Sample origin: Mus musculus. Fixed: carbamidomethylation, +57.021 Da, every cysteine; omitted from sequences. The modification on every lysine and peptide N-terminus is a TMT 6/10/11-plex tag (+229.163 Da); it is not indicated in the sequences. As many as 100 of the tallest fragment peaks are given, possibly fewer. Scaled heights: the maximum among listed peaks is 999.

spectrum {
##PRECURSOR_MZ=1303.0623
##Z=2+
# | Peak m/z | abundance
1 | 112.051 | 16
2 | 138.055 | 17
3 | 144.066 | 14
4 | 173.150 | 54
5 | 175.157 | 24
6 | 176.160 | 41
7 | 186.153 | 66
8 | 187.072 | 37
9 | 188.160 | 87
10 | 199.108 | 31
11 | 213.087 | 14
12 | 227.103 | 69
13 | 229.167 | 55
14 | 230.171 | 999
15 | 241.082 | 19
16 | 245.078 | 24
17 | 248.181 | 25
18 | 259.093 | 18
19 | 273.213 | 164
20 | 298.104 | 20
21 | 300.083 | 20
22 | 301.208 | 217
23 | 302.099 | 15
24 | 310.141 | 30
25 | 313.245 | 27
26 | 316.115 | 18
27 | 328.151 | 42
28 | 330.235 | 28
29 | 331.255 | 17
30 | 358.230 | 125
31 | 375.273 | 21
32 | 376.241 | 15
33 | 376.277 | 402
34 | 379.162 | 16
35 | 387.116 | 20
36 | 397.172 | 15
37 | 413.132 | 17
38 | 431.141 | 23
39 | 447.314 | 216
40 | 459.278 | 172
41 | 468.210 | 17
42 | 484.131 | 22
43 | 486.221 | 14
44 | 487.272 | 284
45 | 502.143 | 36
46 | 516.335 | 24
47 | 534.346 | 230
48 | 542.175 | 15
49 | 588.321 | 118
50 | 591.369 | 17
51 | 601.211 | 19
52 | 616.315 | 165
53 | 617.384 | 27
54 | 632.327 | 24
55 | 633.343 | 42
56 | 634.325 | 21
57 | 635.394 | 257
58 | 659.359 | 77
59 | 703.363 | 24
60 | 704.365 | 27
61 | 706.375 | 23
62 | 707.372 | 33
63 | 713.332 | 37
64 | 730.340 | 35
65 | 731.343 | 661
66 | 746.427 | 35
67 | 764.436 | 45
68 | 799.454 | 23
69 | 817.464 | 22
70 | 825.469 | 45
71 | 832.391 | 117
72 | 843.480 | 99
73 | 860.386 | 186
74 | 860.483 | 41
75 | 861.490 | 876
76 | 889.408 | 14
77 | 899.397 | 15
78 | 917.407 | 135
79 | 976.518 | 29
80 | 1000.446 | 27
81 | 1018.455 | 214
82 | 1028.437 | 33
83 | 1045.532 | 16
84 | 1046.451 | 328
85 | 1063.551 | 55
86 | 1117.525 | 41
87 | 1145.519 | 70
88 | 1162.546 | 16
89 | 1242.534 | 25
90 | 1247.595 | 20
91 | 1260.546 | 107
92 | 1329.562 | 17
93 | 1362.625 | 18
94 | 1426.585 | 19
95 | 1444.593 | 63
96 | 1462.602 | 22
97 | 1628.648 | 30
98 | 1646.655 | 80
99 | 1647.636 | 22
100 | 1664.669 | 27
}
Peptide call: AGEEDEGEVDS[+79.9663]DSDPETSAK
Estimated probability: 90%
Alternative assignments: AGEEDEGEVDSDS[+79.9663]DPETSAK (confidence 5%)
PTMs: phosphorylation on S11
Precursor error: +3.6 ppm
Explained intensity: 85%
Neutral mass: 2604.110 Da
Stretches of unproven order: S11-D12
Identified fragments, assuming the first:
376.277 y1 +K
447.314 y2 +A
534.346 y3 +S
635.394 y4 +T
764.436 y5 +E
861.490 y6 +P
976.518 y7 +D
1063.551 y8 +S
301.208 b1 +A
358.230 b2 +G
487.272 b3 +E
616.315 b4 +E
731.343 b5 +D
860.386 b6 +E
917.407 b7 +G
1046.451 b8 +E
1145.519 b9 +V
1260.546 b10 +D
516.335 y3-H2O
617.384 y4-H2O
746.427 y5-H2O
843.480 y6-H2O
1045.532 y8-H2O
1247.595 y10-H3PO4
1362.625 y11-H3PO4
713.332 b5-H2O
899.397 b7-H2O
1028.437 b8-H2O
1242.534 b10-H2O
1329.562 b11-H3PO4
1444.593 b12-H3PO4
1646.655 b14-H3PO4
273.213 a1
330.235 a2
459.278 a3
588.321 a4
832.391 a6
889.408 a7
1018.455 a8
1117.525 a9
187.072 int. GE
199.108 int. PE-CO
213.087 int. DP
227.103 int. PE
241.082 int. EE-H2O
245.078 int. ED
259.093 int. EE
298.104 int. GEE-H2O
302.099 int. DEG
310.141 int. PET-H2O
316.115 int. GEE
328.151 int. PET
431.141 int. GEED
486.221 int. PETSA
230.171 cleaved tag
1647.636 b14-H3PO4 iso1